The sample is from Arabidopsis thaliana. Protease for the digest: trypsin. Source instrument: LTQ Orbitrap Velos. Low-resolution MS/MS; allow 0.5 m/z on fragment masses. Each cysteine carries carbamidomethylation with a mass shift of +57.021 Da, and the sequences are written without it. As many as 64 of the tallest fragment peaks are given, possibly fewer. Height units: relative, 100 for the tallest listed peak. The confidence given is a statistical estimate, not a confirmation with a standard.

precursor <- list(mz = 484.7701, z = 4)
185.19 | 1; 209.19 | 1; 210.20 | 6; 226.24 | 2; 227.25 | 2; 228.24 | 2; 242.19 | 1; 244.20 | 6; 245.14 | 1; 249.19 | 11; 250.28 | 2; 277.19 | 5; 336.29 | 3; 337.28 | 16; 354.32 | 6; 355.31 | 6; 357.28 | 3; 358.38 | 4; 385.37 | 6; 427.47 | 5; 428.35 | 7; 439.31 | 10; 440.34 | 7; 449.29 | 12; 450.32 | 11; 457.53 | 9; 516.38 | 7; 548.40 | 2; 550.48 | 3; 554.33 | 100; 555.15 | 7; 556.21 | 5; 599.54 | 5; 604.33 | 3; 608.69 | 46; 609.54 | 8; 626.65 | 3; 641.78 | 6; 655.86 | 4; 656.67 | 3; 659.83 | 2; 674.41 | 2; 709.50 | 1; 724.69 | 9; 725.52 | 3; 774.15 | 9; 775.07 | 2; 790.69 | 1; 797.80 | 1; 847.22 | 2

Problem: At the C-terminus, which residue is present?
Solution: That is lysine (K).

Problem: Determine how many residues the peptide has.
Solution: The peptide is 16 residues long.

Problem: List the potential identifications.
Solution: LYIVHLSEKEYFAVPK, 99%

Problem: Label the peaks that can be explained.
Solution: 244.20: y2, 249.19: a2, 277.19: b2, 554.33: y14+++, 599.54: y10++, 608.69: y15+++, 655.86: y11++, 724.69: y12++, 774.15: y13++

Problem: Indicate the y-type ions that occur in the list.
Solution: y2, y10, y11, y12, y13, y14 and y15.

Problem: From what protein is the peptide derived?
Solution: Pre-mRNA cleavage factor Im 25 kDa subunit 2 (CFIS2, Q8GXS3), residues 145 to 160; number of other genes with the same peptide: 2.

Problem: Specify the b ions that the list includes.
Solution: b2.

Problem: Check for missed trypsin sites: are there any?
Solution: No cut occurred after K9, so the count is 1.